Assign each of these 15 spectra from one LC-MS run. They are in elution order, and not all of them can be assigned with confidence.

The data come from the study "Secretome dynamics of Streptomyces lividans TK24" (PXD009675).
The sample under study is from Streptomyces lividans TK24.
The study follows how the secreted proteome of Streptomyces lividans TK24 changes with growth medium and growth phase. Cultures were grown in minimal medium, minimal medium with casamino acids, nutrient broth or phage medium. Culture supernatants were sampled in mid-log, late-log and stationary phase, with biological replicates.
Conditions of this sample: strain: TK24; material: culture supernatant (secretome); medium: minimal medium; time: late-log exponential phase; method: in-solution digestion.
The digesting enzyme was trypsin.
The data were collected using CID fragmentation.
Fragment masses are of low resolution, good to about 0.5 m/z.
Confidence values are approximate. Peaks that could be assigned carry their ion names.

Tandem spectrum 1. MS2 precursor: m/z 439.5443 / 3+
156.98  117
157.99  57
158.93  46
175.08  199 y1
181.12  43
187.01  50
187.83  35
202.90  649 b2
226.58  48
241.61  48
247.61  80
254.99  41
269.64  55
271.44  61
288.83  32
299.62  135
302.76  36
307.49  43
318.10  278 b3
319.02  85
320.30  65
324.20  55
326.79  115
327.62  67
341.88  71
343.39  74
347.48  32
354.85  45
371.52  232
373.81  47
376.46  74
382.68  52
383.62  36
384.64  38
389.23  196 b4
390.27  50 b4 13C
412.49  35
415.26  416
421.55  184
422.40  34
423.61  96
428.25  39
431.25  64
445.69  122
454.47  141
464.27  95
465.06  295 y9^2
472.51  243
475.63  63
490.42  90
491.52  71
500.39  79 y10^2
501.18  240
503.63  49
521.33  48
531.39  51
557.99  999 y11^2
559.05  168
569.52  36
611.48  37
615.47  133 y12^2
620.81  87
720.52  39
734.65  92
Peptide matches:
* SDDATPGTRSPGR: tentative

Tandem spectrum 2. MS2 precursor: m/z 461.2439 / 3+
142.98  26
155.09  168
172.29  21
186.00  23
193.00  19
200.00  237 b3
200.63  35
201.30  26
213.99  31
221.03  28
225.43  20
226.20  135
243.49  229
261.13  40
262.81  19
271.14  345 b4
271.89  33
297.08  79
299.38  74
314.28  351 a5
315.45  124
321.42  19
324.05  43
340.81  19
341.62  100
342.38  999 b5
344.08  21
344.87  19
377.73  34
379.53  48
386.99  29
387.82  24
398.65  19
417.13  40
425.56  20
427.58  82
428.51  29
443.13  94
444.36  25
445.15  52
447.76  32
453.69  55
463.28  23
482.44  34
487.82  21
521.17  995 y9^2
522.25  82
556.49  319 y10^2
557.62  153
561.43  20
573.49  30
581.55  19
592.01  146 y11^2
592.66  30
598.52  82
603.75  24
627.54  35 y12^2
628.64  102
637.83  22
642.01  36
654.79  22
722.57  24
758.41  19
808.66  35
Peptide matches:
* AGAAAPTAQQKPDR: fairly confident

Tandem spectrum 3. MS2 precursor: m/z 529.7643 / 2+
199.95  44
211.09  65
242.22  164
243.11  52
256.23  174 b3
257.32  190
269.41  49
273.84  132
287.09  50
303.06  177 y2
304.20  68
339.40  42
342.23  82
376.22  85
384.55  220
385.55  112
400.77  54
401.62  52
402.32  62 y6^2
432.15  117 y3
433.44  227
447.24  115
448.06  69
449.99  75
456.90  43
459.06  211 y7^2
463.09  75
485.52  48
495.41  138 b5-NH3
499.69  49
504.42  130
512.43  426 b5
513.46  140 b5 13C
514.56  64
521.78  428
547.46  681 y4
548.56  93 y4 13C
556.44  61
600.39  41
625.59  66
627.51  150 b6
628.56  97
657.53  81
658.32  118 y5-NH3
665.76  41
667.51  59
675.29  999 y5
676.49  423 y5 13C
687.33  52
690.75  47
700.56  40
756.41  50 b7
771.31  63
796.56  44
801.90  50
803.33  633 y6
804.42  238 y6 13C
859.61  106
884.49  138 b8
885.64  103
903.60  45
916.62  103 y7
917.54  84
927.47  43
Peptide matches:
* AALQQDEQR: confident

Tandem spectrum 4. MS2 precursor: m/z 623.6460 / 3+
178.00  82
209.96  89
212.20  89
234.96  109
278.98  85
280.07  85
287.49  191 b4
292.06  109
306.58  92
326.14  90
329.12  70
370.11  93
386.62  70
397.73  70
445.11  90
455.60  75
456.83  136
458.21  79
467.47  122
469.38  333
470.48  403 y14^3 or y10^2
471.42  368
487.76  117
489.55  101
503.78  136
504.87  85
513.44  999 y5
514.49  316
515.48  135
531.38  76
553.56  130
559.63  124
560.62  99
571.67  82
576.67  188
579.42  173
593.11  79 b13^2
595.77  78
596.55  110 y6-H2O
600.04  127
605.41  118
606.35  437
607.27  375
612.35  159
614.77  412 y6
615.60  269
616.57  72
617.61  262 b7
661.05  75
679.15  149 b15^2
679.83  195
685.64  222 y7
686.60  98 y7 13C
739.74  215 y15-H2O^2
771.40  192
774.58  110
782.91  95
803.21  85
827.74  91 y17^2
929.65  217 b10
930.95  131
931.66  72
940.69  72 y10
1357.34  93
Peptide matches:
* GTGASSRPQSPGTATPSPGR: fairly confident

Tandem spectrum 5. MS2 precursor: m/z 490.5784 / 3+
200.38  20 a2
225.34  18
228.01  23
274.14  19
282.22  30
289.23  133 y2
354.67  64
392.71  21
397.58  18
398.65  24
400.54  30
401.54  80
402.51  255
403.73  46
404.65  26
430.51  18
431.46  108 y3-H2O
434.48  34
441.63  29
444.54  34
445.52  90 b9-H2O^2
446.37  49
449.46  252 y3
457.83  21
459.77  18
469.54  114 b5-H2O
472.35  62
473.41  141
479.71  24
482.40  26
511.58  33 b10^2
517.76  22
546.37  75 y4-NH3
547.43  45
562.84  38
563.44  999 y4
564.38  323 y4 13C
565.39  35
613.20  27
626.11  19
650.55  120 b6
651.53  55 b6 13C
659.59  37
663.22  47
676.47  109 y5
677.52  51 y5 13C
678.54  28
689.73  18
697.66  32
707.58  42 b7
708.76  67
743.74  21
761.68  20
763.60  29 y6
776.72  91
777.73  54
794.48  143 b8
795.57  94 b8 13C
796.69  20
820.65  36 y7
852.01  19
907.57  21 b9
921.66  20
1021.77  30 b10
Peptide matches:
* KVTGTYGSLNC(+57.02)NR: confident

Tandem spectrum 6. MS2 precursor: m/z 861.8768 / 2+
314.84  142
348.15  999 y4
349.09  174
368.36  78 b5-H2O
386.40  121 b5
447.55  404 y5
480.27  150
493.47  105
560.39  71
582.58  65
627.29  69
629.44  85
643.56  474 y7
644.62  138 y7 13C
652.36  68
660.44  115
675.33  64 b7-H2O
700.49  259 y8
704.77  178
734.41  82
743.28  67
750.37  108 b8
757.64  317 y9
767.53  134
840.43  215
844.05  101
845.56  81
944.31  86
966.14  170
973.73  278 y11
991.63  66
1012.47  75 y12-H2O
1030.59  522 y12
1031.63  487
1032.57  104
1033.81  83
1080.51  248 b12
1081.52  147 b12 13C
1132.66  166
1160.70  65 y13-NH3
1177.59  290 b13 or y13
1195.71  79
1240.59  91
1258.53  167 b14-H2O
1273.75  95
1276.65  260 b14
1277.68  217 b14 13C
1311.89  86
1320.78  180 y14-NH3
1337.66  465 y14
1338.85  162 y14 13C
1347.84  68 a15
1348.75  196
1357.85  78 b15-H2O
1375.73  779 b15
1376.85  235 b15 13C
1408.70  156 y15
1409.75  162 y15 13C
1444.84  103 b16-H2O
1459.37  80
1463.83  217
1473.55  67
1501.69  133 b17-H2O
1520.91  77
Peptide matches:
* DGAAAC(+57.02)M(+15.99)GDTGGPVVSGGK: confident

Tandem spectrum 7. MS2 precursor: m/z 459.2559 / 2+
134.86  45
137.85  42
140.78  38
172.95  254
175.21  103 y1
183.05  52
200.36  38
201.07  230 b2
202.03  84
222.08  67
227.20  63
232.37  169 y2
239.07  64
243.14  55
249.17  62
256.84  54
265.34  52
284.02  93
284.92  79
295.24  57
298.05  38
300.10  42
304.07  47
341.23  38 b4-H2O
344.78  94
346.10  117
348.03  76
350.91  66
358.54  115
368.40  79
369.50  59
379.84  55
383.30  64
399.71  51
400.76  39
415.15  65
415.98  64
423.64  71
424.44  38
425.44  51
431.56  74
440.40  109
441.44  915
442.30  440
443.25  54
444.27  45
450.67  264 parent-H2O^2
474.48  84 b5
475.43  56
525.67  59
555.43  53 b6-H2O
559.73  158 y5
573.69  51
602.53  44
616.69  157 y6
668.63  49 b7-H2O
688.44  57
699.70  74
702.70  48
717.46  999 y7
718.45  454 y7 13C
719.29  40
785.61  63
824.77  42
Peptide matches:
* VTTGDVIGR: confident

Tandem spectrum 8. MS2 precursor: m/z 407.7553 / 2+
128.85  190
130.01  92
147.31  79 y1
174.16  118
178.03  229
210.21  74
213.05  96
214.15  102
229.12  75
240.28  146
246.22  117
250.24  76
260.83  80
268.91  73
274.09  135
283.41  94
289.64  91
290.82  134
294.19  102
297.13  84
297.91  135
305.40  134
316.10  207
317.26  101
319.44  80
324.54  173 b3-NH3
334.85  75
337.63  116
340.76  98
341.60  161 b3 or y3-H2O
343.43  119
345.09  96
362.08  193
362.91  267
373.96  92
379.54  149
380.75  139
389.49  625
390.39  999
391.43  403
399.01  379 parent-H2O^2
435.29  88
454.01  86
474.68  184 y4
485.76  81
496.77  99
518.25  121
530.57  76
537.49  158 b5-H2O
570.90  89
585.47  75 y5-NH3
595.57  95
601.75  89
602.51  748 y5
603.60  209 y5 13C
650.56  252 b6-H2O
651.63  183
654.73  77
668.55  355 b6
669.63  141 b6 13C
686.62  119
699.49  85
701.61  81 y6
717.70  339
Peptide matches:
* LVQDVLK: doubtful
* IVTPSAVK: doubtful

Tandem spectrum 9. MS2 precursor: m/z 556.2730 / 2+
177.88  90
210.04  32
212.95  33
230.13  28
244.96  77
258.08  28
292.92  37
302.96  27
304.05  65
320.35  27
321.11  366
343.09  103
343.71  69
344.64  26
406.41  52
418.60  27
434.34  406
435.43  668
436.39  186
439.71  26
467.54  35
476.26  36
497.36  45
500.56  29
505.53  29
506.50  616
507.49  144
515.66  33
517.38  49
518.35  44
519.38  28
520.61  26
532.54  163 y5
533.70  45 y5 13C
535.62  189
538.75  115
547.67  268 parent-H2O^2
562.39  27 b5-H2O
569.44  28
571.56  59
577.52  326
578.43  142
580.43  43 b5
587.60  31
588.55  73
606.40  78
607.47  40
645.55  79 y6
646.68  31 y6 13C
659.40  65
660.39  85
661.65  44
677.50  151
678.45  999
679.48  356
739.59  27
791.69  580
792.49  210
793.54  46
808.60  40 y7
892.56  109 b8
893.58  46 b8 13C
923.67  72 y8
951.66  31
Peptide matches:
* TSDYLGRVNS: leaning

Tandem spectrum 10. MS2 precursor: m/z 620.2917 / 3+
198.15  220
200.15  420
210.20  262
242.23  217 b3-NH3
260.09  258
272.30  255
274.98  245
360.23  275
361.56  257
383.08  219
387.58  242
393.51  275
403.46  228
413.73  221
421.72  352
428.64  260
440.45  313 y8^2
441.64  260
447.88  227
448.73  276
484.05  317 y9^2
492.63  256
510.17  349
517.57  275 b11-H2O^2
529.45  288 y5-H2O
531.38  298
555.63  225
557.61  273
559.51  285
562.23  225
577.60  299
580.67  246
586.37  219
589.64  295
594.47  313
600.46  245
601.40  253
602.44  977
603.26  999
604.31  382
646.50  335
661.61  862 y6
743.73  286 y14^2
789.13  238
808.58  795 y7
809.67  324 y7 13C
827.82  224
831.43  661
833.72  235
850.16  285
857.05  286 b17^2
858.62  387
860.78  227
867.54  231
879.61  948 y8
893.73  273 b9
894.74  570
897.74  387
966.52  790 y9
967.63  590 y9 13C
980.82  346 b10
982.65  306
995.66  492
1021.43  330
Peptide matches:
* SGNDAVHVLSAM(+15.99)NDGVEK: tentative

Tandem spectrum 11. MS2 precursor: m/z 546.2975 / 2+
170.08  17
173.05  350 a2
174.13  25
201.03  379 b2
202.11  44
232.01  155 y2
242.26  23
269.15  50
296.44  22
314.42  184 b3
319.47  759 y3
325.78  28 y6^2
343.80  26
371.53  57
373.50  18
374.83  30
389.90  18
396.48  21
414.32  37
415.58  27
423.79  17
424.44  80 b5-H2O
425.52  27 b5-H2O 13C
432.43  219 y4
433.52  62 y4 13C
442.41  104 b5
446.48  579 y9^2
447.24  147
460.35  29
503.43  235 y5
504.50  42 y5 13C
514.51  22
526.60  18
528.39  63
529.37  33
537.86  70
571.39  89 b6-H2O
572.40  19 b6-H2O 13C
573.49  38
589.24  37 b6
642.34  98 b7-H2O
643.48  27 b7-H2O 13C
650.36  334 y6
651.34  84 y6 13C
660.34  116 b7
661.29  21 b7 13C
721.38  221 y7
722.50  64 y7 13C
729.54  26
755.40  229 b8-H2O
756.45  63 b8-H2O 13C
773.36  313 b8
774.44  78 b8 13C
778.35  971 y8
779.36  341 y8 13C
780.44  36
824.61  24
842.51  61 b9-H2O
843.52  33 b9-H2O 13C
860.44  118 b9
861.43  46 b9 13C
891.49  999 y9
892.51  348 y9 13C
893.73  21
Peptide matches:
* TVLGAM(+15.99)ALSGR: confident

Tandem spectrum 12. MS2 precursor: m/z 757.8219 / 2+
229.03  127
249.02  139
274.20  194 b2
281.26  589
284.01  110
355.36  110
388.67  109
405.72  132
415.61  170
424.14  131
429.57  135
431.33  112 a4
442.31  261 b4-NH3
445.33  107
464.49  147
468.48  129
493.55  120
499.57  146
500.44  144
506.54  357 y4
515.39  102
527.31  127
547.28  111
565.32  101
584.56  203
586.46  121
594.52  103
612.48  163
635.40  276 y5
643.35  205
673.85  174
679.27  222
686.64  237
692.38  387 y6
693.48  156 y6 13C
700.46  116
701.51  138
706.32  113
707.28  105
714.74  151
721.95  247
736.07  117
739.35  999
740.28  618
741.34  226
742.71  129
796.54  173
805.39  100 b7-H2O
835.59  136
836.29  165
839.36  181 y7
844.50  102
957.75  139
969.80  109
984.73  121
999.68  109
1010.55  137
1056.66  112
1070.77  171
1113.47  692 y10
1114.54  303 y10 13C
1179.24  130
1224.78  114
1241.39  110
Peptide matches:
* SWQGGC(+57.02)FGETETR: confident

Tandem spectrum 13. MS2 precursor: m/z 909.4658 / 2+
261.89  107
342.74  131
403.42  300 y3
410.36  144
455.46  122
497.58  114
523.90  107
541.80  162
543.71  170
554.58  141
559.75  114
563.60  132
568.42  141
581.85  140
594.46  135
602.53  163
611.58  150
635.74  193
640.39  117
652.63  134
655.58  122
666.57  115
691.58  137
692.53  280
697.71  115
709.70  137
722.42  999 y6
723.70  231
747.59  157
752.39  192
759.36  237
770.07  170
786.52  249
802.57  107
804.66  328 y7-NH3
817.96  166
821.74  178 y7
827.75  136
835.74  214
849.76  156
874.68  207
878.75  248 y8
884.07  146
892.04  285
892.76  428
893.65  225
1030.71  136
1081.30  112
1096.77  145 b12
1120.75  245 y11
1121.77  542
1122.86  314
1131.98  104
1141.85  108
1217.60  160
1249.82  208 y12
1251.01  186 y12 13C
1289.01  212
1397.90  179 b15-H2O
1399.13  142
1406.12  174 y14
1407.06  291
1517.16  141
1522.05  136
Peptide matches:
* LALDGVEGANGVYGVQQK: fairly confident

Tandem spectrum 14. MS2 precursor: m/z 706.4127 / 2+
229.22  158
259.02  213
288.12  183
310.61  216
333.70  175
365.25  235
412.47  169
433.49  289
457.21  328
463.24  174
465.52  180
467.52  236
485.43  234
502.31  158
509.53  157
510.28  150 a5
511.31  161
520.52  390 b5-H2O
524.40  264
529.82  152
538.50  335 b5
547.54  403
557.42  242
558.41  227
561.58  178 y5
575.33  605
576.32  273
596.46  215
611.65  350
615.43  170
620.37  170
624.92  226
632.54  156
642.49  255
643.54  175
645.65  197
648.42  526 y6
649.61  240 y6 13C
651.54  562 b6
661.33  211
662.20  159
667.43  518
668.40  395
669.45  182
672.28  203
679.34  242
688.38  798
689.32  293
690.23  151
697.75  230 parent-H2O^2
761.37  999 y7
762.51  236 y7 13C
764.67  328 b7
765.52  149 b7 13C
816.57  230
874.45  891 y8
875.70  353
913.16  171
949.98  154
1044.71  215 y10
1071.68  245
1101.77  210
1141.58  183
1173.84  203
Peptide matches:
* (-17.03)-QKQAVLISTALEK: fairly confident

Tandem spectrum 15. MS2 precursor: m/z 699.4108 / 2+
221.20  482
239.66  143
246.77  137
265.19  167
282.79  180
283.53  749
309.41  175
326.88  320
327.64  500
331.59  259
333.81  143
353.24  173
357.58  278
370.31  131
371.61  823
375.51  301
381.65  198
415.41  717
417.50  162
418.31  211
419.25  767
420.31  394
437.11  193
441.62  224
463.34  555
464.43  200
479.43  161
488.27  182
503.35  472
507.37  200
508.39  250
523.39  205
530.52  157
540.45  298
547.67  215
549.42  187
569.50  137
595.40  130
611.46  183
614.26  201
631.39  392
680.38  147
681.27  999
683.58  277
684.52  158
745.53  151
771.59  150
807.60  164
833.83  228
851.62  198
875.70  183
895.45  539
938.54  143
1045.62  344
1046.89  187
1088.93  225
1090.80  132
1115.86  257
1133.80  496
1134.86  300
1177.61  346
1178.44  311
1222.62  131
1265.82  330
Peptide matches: unidentified